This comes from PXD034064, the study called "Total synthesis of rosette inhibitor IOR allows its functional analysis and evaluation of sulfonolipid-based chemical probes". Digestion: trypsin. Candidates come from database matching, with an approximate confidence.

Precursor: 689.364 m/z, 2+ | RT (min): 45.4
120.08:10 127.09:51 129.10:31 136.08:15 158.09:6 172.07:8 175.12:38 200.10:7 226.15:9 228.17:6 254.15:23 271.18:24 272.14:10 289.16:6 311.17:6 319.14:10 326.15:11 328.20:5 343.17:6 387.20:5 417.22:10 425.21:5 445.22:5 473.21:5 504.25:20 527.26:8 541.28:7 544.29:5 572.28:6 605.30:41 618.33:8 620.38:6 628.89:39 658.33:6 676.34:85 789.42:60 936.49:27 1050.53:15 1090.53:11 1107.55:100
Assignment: [Carbamyl]-VKGNFLATSGANR [60%] or VK[Carbamyl]GNFLATSGANR [30%]
These differ only in where the modification sits.
Species: Salpingoeca rosetta
Precursor neutral mass: 1376.713 Da
Explained peaks (first sequence):
120.08,immonium F
158.09,y(1)-NH3
172.07,int(GN)
175.12,y(1)
254.15,b(2)-NH3
271.18,b(2)
272.14,y(2)-NH3
289.16,y(2)
311.17,b(3)-NH3
319.14,int(GNF)
328.20,b(3)
343.17,y(3)-NH3
417.22,y(4)
425.21,b(4)-NH3
504.25,y(5)
572.28,b(5)-NH3
605.30,y(6)
618.33,y(12)^2
658.33,y(7)-H2O
676.34,y(7)
789.42,y(8)
936.49,y(9)
1050.53,y(10)
1090.53,y(11)-NH3
1107.55,y(11)